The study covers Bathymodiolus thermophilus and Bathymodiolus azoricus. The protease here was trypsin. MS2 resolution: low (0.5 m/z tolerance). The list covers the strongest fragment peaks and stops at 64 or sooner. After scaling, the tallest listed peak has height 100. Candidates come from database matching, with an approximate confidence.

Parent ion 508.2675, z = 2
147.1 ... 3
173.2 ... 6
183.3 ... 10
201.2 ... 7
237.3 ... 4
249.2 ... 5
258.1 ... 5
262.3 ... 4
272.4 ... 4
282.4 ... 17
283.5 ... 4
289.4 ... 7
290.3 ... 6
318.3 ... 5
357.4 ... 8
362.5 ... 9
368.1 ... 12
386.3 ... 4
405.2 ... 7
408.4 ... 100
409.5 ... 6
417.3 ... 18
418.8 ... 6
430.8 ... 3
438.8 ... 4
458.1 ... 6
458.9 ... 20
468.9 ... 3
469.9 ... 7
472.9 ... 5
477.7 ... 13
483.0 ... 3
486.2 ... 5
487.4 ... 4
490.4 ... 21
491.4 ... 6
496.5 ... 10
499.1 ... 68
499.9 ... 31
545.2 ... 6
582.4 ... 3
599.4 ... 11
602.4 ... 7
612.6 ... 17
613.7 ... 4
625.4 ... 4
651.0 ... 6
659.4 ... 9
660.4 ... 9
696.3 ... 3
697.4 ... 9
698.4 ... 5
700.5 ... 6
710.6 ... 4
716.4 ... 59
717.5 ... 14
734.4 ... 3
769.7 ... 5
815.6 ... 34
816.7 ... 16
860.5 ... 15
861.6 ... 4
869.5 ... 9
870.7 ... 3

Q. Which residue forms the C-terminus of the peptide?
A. That is arginine (R).

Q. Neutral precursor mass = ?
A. Subtract 1.00728 from the m/z and multiply the result by 2: 1014.520 Da.

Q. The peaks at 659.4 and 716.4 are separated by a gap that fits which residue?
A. Delta = 57.0; match: glycine (G) (residue mass 57.0).

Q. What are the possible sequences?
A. VTVGGGQGANR (99%)

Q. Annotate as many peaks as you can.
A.
173.2	a2
183.3	b2-H2O
201.2	b2
282.4	b3-H2O
289.4	y2
357.4	b4
408.4	y9 2+
417.3	y4
458.9	y10 2+
499.1	precursor-H2O 2+
582.4	b7-NH3
599.4	b7
602.4	y6
659.4	y7
716.4	y8
717.5	y8 isotope
815.6	y9
816.7	y9 isotope

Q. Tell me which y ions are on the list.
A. y2, y4, y6, y7, y8, y9 and y10.

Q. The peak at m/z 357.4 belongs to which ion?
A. m/z 357.4: b4, the first 4 residues (VTVG), charge 1+.

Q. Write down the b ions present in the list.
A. b2, b4 and b7.

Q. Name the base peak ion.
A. m/z 408.4: y9 2+, the last 9 residues (VGGGQGANR), charge 2+.